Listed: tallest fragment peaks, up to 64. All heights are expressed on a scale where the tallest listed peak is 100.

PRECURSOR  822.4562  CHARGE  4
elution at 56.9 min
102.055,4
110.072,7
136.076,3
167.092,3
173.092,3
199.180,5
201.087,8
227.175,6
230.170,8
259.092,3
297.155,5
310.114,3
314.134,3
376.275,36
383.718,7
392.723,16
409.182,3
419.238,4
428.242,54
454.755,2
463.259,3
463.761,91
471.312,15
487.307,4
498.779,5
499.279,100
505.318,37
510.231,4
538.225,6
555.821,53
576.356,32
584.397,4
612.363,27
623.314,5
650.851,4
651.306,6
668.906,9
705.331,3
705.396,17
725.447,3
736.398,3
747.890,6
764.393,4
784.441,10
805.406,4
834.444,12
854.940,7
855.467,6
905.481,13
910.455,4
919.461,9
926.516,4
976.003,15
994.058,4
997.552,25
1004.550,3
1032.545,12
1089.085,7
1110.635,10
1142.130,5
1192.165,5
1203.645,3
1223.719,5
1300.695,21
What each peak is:
- y2, 505.318
- y1, 376.275
- y3, 576.356
- b9, 997.552
- y10, 1300.695
- y4, 705.396
- b3, 471.312
- y16++, 976.003
- y6, 905.481
- y5, 834.444
- y17++, 1032.545
- b6, 784.441
- b10, 1110.635
- y15++, 919.461
- internal AE, 201.087
- cleaved tag, 230.170
- y14++, 854.940
- imm H, 110.072
- y18++, 1089.085
- internal LL, 227.175
- y12++, 747.890
- b21++, 1142.130
- internal LL-CO, 199.180
- b11, 1223.719
- internal PAQ, 297.155
- b8, 926.516
- y10++, 650.851
- y13++, 805.406
- y2-H2O, 487.307
- imm E, 102.055
- b18++, 994.058
- y15-H2O++, 910.455
- internal VDGH, 409.182
- internal EE, 259.092
- internal DGH, 310.114
- internal PTD, 314.134
- internal AE-CO, 173.092
- y9, 1203.645
- y7, 1004.550
Suggested sequence: [+229.1629]-AGLPTDAAALLLIEVDGHPAQVAEEAEK[+229.1629]
Conf.: 99%
Not ruled out: none in contention
Precursor error: +2.9 ppm
Share of listed intensity explained: 47%
From protein: FAD-binding protein (DQK91_10490, A0A6P1ZFW2)
Position in protein: 267-294
Neutral mass: 3285.796 Da
Stretches of unproven order: A1-L3, P4-D6, G17-H18, A20-Q21

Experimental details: The analysed material came from Oceanidesulfovibrio marinus. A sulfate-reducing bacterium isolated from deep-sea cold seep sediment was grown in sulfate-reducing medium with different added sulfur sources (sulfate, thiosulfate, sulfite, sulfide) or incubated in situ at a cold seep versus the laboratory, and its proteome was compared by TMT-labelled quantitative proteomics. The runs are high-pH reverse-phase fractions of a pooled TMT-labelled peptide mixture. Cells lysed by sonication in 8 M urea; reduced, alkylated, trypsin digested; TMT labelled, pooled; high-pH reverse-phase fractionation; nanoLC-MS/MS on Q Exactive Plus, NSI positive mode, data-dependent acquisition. Recorded for this sample: run type: fraction series; strain: CS1; material: cells. enzyme=trypsin. Recorded with HCD fragmentation (instrument: Q Exactive Plus).